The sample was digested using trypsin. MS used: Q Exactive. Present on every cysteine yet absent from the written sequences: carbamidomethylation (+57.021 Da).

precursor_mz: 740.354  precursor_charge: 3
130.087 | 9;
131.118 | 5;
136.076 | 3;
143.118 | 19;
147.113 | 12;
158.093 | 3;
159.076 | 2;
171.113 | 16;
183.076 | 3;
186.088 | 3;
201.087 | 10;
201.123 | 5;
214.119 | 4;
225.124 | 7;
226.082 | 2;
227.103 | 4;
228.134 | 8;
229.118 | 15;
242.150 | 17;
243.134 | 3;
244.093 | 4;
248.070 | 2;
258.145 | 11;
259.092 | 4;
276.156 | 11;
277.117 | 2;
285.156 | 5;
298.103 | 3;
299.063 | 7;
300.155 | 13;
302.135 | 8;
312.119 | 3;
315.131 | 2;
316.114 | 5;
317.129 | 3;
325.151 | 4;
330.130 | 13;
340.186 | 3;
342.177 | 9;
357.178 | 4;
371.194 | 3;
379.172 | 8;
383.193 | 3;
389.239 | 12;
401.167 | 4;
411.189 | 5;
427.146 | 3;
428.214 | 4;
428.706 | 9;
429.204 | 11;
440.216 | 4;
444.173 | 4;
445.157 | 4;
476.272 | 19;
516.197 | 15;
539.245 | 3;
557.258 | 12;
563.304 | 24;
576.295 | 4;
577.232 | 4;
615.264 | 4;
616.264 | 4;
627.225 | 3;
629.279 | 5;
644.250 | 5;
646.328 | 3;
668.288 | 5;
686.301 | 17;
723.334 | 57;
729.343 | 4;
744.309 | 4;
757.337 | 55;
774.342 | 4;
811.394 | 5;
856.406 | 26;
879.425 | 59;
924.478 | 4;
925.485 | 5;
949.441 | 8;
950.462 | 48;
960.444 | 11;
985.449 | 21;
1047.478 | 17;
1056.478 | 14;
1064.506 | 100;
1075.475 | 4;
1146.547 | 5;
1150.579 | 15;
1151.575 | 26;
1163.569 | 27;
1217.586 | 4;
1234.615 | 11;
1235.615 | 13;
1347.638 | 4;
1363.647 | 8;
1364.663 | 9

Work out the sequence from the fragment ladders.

Precursor m/z 740.354, charge 3+, neutral mass 2218.040 Da.

y series, read from the C-terminus, starting from water plus a proton (19.018):
y1 147.113: +128.095 = K
y2 276.156: +129.043 = E
y3 389.239: +113.083 = L/I
y4 476.272: +87.033 = S
y5 563.304: +87.032 = S
y6 723.334: +160.030 = C(+57.02)
y(n) 879.425: +156.091 = maybe R, or G + V; order not shown
y(n) 950.462: +71.037 = A
y(n) 1064.506: +114.044 = N
y(n) 1163.569: +99.063 = V
y(n) 1234.615: +71.046 = A
y(n) 1363.647: +129.032 = E
The whole peptide (MH+) lies 855.40 above the last y ion, matching a stretch that the mass alone does not identify

b ladder (N-terminus first), start = proton (1.007):
b2 242.150: +241.143 = maybe L/I + Q; order not shown
b3 357.178: +115.028 = D
b4 428.214: +71.036 = A
b5 557.258: +129.044 = E
b6 686.301: +129.043 = E
b7 757.337: +71.036 = A
b8 856.406: +99.069 = V
b9 985.449: +129.043 = E
b10 1056.478: +71.029 = A

Reading, N- to C-terminus: (241.143 Da)DAEEAVEAVNA(156.091 Da)CSSLEK (unresolved stretches are given as masses). L stands for leucine or isoleucine, which have the same mass.

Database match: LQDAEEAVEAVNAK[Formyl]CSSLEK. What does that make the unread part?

241.143 Da is LQ, whose residues add up to 241.143.
156.091 Da is K[Formyl], whose residues add up to 156.090.
Total: 2218.042 Da calculated, 2218.040 Da from the precursor.

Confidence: 90%
Ion assignments: y9 at 1064.506; y7 at 879.425; y6 at 723.334; b7 at 757.337; y8 at 950.462; y10 at 1163.569; b8 at 856.406; y5 at 563.304; b9 at 985.449; int(AV-CO) at 143.118; y4 at 476.272; b6 at 686.301; y9-NH3 at 1047.478; b2 at 242.150; int(AV) at 171.113; int(VE) at 229.118; b10 at 1056.478; int(AEE) at 330.130; y11 13C at 1235.615; int(EAV) at 300.155; y1 at 147.113; b5 at 557.258; y3 at 389.239; y2 at 276.156; y11 at 1234.615; y2-H2O at 258.145; int(AE) at 201.087; int(NAK[Formyl]) at 342.177; y1-NH3 at 130.087; y12 at 1363.647; int(AK[Formyl]) at 228.134; b2-NH3 at 225.124; int(AVN) at 285.156; b4-NH3 at 411.189; int(DAE) at 316.114; int(SL) at 201.123; y10-NH3 at 1146.547; b6-H2O at 668.288; y11-NH3 at 1217.586; int(EE) at 259.092; a7 at 729.343; int(QD) at 244.093; b4 at 428.214; y7++ at 440.216; int(VN) at 214.119; int(AEEA) at 401.167; int(DAEE) at 445.157; int(QDAE) at 444.173; b3 at 357.178; int(LE) at 243.134; int(K[Formyl]C) at 317.129; int(AVEA) at 371.194; int(DAE-H2O) at 298.103; b5-H2O at 539.245; int(NA) at 186.088; int(NA-CO) at 158.093; int(AE-H2O) at 183.076; int(AEE-H2O) at 312.119; int(CS) at 248.070; int(QDA) at 315.131